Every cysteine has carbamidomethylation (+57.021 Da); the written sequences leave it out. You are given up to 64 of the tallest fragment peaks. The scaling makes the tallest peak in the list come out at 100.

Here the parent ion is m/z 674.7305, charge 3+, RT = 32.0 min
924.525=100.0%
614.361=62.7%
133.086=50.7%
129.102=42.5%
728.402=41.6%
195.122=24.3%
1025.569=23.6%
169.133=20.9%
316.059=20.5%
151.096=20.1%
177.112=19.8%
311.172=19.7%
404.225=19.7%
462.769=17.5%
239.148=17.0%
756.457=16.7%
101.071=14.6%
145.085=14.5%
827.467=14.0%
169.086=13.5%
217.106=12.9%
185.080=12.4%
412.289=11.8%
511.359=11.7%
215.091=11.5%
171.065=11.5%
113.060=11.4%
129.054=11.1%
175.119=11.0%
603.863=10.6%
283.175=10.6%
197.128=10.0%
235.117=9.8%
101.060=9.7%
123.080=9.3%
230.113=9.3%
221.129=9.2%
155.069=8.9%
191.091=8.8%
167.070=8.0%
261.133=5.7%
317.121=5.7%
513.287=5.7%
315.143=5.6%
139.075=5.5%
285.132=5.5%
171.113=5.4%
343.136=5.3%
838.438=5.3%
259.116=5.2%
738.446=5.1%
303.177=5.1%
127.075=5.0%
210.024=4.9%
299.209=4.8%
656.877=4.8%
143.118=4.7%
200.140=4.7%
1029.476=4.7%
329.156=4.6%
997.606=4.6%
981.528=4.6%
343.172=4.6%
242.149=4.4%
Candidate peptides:
1. VAKLVASSLQTPVNPITGAR [confident]
Calculated mass: 2021.1633 Da
Share of listed intensity explained: 50%
From protein: Protein FAM161A (FAM161A, Q3B820)
Precursor neutral mass: 2021.170 Da
Order not fixed by the main ion series: V1-A2, A6-S8, L9-Q10, P15-I16, G18-A19
Assignments:
m/z 101.071: imm Q
m/z 143.118: a(2)
m/z 169.133: PV-28 internal
m/z 171.113: b(2)
m/z 175.119: y(1)
m/z 197.128: PV internal
m/z 200.140: AK internal
m/z 230.113: QT internal
m/z 242.149: LQ internal
m/z 299.209: b(3)
m/z 303.177: y(3)
m/z 311.172: PVN internal
m/z 404.225: y(4)
m/z 412.289: b(4)
m/z 462.769: y(9)^2
m/z 511.359: b(5)
m/z 513.287: y(10)^2
m/z 614.361: y(6)
m/z 728.402: y(7)
m/z 738.446: b(8)-18
m/z 756.457: b(8)
m/z 827.467: y(8)
m/z 924.525: y(9)
m/z 997.606: b(10)
m/z 1025.569: y(10)

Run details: The analysed material came from Homo sapiens. Sample details: material: ejaculated spermatozoa. Digested with trypsin. Dissociation method: HCD.